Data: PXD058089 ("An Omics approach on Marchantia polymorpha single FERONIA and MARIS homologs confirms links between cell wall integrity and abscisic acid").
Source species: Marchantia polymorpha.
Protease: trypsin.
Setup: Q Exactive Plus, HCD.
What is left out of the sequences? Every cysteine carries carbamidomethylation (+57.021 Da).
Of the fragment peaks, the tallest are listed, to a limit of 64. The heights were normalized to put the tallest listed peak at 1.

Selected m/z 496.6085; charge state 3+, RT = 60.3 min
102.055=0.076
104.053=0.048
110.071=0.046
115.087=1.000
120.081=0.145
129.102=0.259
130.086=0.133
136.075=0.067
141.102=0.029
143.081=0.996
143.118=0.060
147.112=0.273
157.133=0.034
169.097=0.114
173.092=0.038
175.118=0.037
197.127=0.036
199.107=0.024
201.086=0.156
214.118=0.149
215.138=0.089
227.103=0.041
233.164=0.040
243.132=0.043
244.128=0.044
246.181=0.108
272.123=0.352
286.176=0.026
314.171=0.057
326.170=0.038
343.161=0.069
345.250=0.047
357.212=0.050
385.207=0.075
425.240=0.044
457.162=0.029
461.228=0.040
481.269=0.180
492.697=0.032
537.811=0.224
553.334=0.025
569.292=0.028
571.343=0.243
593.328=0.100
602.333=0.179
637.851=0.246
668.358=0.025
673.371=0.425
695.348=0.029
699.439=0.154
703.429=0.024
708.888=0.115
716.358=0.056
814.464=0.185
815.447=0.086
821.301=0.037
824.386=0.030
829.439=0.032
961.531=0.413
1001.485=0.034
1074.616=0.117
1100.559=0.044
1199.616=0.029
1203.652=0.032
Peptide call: AAAAEIFDKPEVVK 0.99
Modifications: none
Formula: C68H110N16O21
Precursor error: +0.4 ppm
Matched intensity: 86%
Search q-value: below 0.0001
Precursor neutral mass: 1486.804 Da
Labelled peaks:
102.055=0.076 <Imm-E>
104.053=0.048 <?>
110.071=0.046 <?>
115.087=1.000 <a2>
120.081=0.145 <Imm-F>
129.102=0.259 <y1-H2O>
130.086=0.133 <y1-NH3>
136.075=0.067 <?>
141.102=0.029 <?>
143.081=0.996 <b2>
143.118=0.060 <?>
147.112=0.273 <y1>
157.133=0.034 <?>
169.097=0.114 <?>
173.092=0.038 <int. AE-CO>
175.118=0.037 <?>
197.127=0.036 <?>
199.107=0.024 <int. PE-CO>
201.086=0.156 <int. AE>
214.118=0.149 <b3>
215.138=0.089 <int. EI-CO>
227.103=0.041 <int. PE>
233.164=0.040 <?>
243.132=0.043 <int. EI>
244.128=0.044 <int. DK>
246.181=0.108 <y2>
272.123=0.352 <int. AAE>
286.176=0.026 <y5++>
314.171=0.057 <int. AEI>
326.170=0.038 <int. PEV>
343.161=0.069 <int. AAAE>
345.250=0.047 <y3>
357.212=0.050 <?>
385.207=0.075 <int. AAEI>
425.240=0.044 <int. PEVV>
457.162=0.029 <?>
461.228=0.040 <?>
481.269=0.180 <y8++>
492.697=0.032 <?>
537.811=0.224 <y9++>
553.334=0.025 <y5-H2O>
569.292=0.028 <?>
571.343=0.243 <y5>
593.328=0.100 <y10-H2O++>
602.333=0.179 <y10++>
637.851=0.246 <y11++>
668.358=0.025 <?>
673.371=0.425 <y12++>
695.348=0.029 <?>
699.439=0.154 <y6>
703.429=0.024 <?>
708.888=0.115 <y13++>
716.358=0.056 <?>
814.464=0.185 <y7>
815.447=0.086 <?>
821.301=0.037 <?>
824.386=0.030 <?>
829.439=0.032 <?>
961.531=0.413 <y8>
1001.485=0.034 <?>
1074.616=0.117 <y9>
1100.559=0.044 <?>
1199.616=0.029 <?>
1203.652=0.032 <y10>